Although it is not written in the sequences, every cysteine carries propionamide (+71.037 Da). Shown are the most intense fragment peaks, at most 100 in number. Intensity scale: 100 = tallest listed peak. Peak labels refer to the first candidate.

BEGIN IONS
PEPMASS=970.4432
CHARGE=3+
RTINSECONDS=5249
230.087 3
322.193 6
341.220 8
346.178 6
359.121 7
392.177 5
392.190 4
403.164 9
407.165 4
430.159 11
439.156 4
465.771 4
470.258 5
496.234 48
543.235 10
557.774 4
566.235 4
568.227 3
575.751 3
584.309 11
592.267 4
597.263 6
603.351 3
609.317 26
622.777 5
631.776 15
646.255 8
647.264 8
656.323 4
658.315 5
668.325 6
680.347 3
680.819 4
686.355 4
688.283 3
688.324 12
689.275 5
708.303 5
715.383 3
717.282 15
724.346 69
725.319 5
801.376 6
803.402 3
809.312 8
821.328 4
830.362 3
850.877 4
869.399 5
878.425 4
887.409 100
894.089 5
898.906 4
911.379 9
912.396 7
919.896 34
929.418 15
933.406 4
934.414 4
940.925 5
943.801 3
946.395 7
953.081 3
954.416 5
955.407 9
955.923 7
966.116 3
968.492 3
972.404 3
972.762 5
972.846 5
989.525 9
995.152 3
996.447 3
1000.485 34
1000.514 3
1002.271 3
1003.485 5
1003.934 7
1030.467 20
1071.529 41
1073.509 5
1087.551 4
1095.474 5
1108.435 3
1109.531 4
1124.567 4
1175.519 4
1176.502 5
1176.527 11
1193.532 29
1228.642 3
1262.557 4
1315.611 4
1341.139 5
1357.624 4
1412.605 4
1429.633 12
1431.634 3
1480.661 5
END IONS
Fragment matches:
ion	m/z
y3	496.234
y4	609.317
y5	724.346
y6	887.409
y7	1000.485
y8	1071.529
y11	1429.633
b3	341.220
b4	470.258
b5	584.309
b8	929.418
b9	1030.467
b10	1193.532
b12	1480.661
y6-H2O	869.399
y9-NH3²⁺	592.267
y11-NH3	1412.605
b6-NH3	668.325
b8-NH3	912.396
b10-H2O	1175.519
b10-NH3	1176.502
int(DNE)	359.121
int(CID)	403.164
int(DNEA)	430.159
Sequences that fit:
#1 QLVENTDETYCIDNEALYDICFR: 0.99
Theoretical neutral mass: 2908.2895 Da | Precursor error: +6.3 ppm | Precursor neutral mass: 2908.308 Da | Cleavage: one end was not made by the enzyme | Stretches of unproven order: Q1-V3, T6-E8, C11-I12, D13-E15, C21-R23

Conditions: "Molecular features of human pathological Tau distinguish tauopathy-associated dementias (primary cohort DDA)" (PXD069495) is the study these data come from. The sample originates from Homo sapiens. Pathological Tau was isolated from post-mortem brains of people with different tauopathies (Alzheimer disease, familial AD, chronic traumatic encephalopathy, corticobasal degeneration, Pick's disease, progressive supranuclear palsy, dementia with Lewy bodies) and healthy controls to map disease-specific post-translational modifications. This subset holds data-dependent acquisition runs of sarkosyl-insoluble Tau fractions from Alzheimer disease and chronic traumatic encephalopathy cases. Recorded for this sample: material: cerebral cortex; clinical group: chronic traumatic encephalopathy; extract: sarkosyl-insoluble fraction. The proteins were cleaved with trypsin. Spectrometer: timsTOF Pro.